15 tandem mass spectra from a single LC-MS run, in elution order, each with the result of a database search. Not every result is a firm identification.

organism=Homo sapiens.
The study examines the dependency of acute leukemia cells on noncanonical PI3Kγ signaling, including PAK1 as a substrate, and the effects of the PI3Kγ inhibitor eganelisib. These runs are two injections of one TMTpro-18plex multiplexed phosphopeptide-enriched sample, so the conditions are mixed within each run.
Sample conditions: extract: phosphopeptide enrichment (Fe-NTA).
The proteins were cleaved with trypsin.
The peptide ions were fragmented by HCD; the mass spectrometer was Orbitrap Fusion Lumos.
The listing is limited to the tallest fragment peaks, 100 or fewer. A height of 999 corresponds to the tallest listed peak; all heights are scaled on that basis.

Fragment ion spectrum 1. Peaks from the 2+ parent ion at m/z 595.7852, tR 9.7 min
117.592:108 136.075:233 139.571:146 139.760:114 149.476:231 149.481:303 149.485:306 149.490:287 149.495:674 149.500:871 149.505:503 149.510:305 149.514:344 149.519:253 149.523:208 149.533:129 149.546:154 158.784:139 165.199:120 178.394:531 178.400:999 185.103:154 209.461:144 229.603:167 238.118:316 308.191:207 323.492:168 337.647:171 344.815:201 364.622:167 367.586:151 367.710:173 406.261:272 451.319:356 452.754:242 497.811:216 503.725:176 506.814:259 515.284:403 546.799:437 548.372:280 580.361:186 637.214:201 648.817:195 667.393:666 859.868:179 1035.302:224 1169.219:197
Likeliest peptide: none found

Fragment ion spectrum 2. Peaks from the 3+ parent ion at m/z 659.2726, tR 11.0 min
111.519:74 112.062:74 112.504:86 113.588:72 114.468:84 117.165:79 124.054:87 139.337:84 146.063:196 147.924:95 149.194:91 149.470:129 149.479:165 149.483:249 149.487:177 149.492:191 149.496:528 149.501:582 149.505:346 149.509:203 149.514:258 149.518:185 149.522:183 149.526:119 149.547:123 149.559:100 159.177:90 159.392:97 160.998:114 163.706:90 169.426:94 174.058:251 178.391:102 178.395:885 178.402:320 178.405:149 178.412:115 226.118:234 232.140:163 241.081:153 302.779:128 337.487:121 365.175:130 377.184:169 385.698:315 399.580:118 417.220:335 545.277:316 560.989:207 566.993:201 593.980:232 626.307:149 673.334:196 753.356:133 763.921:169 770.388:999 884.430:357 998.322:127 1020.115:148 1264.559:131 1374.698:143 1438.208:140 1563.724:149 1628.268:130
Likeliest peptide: [+42.0106]-MEENNDSTENPQQGQGR 90%
Molecular formula: C75H118N26O35S
Precursor mass error: -0.7 ppm
Bond coverage: 7 of 16
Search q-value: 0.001
Source protein: Rho GTPase-activating protein 24 (ARHGAP24, Q8N264)
Residues whose order the peaks leave open: E2-E9, G14-Q15, G16-R17
Assigned peaks: 232.140 is y2 | 417.220 is y4 | 545.277 is y5 | 673.334 is y6 | 770.388 is y7 | 385.698 is y7²⁺ | 884.430 is y8 | 174.058 is b1 | 753.356 is y7-NH3 | 377.184 is y7-NH3²⁺ | 146.063 is a1

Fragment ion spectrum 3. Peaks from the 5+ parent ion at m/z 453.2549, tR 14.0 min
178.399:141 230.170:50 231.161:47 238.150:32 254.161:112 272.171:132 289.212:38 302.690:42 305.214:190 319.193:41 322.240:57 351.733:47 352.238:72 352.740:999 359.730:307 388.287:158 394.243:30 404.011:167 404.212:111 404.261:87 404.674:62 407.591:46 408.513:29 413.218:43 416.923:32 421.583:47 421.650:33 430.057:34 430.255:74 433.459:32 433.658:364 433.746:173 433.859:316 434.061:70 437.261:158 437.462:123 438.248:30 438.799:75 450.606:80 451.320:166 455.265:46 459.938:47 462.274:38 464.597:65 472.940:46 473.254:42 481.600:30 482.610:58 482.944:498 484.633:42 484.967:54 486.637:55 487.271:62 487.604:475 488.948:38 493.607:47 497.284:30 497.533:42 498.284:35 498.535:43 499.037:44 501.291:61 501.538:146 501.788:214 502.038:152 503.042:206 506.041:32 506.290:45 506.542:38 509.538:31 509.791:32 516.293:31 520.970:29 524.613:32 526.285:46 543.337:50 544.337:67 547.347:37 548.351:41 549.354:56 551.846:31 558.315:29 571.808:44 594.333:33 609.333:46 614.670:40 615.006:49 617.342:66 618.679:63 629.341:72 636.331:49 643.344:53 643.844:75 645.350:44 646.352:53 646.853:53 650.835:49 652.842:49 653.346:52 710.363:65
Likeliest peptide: unknown

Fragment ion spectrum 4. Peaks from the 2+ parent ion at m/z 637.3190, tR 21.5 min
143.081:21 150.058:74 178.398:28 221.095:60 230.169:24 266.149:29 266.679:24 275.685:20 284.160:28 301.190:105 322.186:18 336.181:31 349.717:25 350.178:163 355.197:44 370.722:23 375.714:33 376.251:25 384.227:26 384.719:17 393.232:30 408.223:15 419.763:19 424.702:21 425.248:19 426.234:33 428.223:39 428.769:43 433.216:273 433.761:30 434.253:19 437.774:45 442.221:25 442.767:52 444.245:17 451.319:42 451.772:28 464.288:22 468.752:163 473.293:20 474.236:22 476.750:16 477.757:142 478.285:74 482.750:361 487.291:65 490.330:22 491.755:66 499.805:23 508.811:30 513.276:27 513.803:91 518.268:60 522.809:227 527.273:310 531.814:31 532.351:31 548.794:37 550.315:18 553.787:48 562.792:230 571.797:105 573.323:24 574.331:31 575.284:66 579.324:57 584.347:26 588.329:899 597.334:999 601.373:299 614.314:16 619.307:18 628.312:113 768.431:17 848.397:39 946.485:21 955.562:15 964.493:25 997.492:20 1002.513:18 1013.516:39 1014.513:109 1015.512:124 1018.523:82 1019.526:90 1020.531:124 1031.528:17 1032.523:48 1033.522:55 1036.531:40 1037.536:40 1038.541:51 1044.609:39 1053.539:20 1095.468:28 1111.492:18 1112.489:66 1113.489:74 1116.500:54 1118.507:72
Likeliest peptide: unknown

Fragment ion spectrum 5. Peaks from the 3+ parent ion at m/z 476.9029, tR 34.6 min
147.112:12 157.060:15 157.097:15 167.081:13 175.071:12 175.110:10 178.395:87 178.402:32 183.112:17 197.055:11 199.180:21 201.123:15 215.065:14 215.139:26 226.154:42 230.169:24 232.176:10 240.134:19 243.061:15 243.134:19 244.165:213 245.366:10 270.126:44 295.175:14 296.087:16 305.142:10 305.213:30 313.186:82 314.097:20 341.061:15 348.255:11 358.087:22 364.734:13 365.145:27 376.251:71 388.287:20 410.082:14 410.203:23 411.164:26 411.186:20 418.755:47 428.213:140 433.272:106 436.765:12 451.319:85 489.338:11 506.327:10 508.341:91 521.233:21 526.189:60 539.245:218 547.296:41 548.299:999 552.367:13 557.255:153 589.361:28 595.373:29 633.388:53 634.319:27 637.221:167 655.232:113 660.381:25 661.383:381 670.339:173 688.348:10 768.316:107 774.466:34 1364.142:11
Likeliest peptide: no confident match

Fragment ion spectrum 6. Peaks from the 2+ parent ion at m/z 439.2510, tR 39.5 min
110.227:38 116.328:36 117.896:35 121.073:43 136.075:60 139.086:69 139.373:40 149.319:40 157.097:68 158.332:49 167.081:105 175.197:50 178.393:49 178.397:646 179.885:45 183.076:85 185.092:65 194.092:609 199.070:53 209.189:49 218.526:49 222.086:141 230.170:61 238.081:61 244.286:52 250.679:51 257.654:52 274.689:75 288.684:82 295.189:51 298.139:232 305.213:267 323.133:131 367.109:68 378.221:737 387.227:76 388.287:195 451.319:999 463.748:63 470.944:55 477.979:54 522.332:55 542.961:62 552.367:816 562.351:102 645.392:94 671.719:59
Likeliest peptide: no reliable match

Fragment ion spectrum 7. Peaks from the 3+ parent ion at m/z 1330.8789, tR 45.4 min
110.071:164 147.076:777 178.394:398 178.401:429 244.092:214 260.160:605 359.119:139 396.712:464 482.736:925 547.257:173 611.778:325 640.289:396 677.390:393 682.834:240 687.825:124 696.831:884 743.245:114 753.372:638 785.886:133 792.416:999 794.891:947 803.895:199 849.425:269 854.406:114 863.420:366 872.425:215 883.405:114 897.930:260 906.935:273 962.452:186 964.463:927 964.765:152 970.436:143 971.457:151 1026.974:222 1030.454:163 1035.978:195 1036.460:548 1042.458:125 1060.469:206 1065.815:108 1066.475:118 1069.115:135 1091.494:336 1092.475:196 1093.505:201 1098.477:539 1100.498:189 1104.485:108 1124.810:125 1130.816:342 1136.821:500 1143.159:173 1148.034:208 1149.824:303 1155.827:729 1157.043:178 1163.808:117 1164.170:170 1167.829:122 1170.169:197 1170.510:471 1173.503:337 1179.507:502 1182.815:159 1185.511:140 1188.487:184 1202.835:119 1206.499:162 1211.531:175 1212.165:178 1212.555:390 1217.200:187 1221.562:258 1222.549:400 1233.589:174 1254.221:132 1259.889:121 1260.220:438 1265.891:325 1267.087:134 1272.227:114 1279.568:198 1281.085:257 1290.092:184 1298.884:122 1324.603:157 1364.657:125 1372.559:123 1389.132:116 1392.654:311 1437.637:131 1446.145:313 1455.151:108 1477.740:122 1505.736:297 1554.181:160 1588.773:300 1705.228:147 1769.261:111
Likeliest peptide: none found

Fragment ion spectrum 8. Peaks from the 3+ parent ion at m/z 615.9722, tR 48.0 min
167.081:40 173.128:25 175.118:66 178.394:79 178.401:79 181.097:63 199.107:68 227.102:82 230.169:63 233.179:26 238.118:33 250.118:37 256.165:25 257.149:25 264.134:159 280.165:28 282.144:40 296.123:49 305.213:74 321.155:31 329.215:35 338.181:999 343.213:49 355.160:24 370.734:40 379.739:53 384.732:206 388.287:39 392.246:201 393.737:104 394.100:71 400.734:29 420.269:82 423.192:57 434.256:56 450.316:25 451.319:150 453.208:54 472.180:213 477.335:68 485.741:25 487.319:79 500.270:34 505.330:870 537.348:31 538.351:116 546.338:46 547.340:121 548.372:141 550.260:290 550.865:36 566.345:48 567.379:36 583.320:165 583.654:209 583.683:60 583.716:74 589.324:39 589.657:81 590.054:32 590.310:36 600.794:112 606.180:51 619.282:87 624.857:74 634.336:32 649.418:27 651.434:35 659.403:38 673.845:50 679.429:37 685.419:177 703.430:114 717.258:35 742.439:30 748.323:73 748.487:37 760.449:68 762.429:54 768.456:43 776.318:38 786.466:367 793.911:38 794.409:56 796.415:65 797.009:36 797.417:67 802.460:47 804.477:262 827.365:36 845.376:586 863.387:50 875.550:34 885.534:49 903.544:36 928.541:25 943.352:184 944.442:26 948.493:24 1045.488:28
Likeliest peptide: unidentified

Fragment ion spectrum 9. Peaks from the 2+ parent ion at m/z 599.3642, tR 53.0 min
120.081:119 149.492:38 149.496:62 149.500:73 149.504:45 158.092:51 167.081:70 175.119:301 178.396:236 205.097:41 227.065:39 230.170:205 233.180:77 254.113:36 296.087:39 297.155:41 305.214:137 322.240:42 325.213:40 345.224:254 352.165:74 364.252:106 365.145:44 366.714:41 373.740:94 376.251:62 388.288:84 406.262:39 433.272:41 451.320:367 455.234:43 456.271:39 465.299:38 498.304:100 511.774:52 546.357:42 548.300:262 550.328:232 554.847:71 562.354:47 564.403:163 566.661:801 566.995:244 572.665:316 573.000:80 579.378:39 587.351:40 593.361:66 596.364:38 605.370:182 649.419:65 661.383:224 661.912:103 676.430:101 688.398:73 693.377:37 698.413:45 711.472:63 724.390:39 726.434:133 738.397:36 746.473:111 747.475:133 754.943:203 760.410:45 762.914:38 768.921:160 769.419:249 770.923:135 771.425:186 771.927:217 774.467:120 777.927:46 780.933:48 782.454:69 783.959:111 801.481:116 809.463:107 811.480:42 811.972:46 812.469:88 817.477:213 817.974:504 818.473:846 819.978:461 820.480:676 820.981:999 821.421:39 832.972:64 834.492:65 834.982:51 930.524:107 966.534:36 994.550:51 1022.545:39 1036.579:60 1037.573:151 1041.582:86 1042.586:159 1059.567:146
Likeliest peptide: unidentified
Part of the spectrum fits: [+304.2071]-K[+304.2071]EELTLEGIR, charge 3, m/z 599.36; its peaks: 175.119 is y1 | 345.224 is y3 | 587.351 is y5 | 688.398 is y6 | 801.481 is y7 | 930.524 is y8 | 1059.567 is y9

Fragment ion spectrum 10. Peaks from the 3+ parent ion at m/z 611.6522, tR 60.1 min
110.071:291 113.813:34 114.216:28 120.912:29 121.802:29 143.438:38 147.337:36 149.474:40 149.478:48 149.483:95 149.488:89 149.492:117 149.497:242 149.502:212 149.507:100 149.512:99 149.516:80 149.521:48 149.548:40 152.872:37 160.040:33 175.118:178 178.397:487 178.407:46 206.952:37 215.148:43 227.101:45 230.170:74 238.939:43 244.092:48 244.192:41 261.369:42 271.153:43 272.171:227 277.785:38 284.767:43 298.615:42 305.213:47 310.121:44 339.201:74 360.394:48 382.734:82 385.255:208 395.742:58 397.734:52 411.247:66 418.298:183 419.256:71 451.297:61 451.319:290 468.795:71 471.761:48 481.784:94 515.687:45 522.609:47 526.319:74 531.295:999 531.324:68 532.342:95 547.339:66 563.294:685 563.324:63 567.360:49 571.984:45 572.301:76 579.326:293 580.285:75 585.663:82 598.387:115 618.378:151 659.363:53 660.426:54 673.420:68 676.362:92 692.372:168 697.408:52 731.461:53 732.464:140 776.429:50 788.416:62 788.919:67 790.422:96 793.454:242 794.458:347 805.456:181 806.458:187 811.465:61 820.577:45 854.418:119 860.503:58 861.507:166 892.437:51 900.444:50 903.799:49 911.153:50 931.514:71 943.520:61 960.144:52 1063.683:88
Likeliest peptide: [+304.2071]-NLC[+57.0215]IHPEVT[+79.9663]PLR 75%
Assigned peaks: 175.118 is y1 | 385.255 is y3 | 419.256 is b1 | 532.342 is b2 | 692.372 is b3 | 805.456 is b4 | 471.761 is b5²⁺ | 567.360 is y5-H3PO4 | 793.454 is y7-H3PO4 | 110.071 is H immonium | 305.213 is whole tag | 806.458 is b4 13C

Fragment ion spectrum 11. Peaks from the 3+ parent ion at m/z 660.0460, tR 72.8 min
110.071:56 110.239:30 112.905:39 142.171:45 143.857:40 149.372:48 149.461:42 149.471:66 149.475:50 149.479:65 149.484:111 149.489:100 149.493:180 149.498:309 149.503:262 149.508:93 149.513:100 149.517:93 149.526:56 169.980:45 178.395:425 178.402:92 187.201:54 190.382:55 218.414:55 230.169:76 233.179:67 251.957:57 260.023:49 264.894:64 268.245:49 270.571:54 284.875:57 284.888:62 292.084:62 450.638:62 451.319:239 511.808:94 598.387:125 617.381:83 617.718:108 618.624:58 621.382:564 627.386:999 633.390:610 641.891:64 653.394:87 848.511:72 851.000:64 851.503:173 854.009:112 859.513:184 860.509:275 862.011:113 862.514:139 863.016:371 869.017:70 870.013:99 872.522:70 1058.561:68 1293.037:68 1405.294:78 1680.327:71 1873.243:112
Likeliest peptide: no peptide assigned

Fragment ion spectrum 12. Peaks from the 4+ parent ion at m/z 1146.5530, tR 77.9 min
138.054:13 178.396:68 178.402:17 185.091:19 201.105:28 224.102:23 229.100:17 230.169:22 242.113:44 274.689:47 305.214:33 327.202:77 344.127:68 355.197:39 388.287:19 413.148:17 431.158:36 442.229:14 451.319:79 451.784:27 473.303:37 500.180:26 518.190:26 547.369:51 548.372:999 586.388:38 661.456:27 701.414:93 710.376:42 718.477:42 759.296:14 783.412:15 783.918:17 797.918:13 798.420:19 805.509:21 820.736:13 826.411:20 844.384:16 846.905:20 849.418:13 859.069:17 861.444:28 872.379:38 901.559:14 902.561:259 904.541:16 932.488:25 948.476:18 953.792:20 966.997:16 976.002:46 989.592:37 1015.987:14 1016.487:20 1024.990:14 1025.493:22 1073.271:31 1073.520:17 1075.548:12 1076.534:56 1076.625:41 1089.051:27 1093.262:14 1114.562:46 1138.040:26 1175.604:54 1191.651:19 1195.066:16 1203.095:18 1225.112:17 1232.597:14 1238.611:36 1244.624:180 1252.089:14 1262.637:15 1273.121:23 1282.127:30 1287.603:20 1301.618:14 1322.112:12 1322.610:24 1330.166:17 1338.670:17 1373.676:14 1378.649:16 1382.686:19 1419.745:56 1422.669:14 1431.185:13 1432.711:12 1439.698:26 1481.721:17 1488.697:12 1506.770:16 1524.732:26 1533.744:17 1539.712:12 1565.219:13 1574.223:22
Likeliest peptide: no confident match

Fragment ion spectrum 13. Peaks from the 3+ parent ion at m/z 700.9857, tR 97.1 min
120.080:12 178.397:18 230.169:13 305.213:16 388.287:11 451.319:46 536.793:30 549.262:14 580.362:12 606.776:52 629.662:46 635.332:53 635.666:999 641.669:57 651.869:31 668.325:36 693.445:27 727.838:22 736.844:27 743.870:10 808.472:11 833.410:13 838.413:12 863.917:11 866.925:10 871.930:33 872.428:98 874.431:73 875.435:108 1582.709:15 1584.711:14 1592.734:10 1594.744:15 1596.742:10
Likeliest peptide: not identified

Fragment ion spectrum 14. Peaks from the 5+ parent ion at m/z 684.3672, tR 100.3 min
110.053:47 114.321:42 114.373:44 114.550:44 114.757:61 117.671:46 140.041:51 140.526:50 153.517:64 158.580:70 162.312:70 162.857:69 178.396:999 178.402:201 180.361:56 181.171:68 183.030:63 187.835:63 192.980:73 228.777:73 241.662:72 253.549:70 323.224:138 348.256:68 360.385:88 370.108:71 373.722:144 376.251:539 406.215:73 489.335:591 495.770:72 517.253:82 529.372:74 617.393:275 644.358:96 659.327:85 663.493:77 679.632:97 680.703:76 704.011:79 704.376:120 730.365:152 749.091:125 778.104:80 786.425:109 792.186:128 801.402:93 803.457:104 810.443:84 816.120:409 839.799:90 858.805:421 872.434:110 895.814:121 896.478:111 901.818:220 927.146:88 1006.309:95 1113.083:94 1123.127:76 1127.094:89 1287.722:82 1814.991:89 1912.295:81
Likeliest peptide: not identified

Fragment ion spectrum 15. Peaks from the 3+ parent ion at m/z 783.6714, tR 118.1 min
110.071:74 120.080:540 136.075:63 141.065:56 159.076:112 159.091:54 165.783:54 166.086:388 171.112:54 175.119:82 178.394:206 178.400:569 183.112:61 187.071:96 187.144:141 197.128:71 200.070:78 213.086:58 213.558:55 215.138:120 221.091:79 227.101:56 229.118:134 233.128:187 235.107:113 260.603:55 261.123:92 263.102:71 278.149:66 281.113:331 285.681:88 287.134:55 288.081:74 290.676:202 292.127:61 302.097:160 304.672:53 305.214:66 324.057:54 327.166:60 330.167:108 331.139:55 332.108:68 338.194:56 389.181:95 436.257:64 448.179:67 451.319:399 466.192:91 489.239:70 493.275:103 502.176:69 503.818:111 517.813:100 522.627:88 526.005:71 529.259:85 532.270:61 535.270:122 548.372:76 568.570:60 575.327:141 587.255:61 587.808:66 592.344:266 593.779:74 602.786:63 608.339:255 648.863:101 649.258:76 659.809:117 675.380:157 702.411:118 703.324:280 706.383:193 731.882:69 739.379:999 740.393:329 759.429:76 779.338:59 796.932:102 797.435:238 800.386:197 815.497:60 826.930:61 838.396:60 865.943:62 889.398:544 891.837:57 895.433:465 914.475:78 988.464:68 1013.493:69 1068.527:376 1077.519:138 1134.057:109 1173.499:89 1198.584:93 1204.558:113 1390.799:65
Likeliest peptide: [+304.2071]-MGVM[+15.9949]SS[+79.9663]PTENSFTLDADF 70%; else [+304.2071]-MGVM[+15.9949]S[+79.9663]SPTENSFTLDADF 15%
The site of the modification is ambiguous.
Source protein: Ribonucleoside-diphosphate reductase subunit M2 (RRM2, P31350)
Assigned peaks, taking the likeliest candidate: 166.086 is y1 | 281.113 is y2 | 436.257 is b1 | 493.275 is b2 | 592.344 is b3 | 739.379 is b4 | 263.102 is y2-H2O | 675.380 is b4-CH4SO | 895.433 is b6-H3PO4 | 1173.499 is b8-H2O | 302.097 is int. DAD | 330.167 is int. TLD | 120.080 is F immonium | 305.214 is whole tag